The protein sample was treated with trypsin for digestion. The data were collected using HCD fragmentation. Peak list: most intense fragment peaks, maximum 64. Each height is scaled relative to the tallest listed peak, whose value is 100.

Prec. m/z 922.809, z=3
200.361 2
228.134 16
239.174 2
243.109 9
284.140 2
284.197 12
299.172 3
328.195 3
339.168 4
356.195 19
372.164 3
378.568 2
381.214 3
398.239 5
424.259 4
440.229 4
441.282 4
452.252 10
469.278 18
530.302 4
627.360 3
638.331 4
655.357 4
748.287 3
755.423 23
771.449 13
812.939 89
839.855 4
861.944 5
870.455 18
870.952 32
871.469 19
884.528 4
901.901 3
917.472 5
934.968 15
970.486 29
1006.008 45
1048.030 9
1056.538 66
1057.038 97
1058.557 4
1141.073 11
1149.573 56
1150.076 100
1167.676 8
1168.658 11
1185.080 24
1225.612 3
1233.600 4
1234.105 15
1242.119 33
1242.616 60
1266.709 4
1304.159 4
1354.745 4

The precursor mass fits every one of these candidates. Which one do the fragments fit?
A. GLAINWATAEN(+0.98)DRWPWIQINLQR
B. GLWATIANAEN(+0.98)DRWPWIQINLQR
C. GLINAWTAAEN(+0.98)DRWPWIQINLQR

Option C. Matches among the b and y ions: 13 for A, 9 for B and 18 for C.

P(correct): 99%
Peak annotations: 530.302 = y(4) | 771.449 = y(6) +QI | 884.528 = y(7) +I | 1167.676 = y(9) +PW | 755.423 = y(11)(2+) +RW | 812.939 = y(12)(2+) +D | 870.455 = y(13)(2+) +N(+0.98) | 934.968 = y(14)(2+) +E | 970.486 = y(15)(2+) +A | 1006.008 = y(16)(2+) +A | 1056.538 = y(17)(2+) +T | 1149.573 = y(18)(2+) +W | 1185.080 = y(19)(2+) +A | 1242.119 = y(20)(2+) +N | 284.197 = b(3) +GLI | 398.239 = b(4) +N | 469.278 = b(5) +A | 655.357 = b(6) +W | 861.944 = y(13)-NH3(2+) | 1048.030 = y(17)-NH3(2+) | 1141.073 = y(18)-NH3(2+) | 1233.600 = y(20)-NH3(2+) | 381.214 = b(4)-NH3 | 452.252 = b(5)-NH3 | 638.331 = b(6)-NH3 | 441.282 = a(5) | 627.360 = a(6) | 228.134 = internal-IN | 284.140 = internal-WP | 299.172 = internal-INA | 356.195 = internal-QIN | 372.164 = internal-NAW | 870.952 = y(13)(2+)+i | 1057.038 = y(17)(2+)+i | 1150.076 = y(18)(2+)+i | 1242.616 = y(20)(2+)+i